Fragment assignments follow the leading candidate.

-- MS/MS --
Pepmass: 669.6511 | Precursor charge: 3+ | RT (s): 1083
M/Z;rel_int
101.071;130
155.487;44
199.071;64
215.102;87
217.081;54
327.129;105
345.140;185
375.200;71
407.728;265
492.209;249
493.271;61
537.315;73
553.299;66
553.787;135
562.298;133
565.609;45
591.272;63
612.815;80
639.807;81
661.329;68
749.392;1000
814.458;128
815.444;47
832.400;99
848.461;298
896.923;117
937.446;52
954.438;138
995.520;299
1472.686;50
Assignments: 814.458 y_6 | 407.728 y_6++ | 639.807 y_10++ | 832.400 y_14++ | 896.923 y_15++ +E | 954.438 y_16++ +D | 215.102 b_2 +VD
Match: VDEGNTLSDFDPEEKRR [probable, 90%]
Modified residues: none; Elemental formula: C83H131N25O33; Precursor error: -1.3 ppm; Share of listed intensity explained: 21%; From protein: Elongation factor G (fusA, A0A4P9CBN8); Location: 42-58; Species: Eubacterium maltosivorans; Precursor neutral mass: 2005.931 Da; Residues whose order the peaks leave open: G4-L7, S8-D11, P12-R17
Probable co-eluting peptide: DTQFVPDRFSK, 2+, precursor 670.34. Ions: 217.081 b_2 | 345.140 b_3 | 492.209 b_4 | 537.315 y_4 | 591.272 b_5 | 749.392 y_6 | 848.461 y_7 | 995.520 y_8

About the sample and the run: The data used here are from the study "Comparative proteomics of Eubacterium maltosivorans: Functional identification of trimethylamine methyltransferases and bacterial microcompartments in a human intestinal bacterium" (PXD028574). Species of origin: Eubacterium maltosivorans. Recorded for this sample: material: cells; medium: basal medium with 2.5 g/L peptone and 2.5 g/L yeast extract; time: late exponential phase. Proteins were proteolysed with trypsin. Which instrument and fragmentation? Orbitrap Exploris 480 and HCD.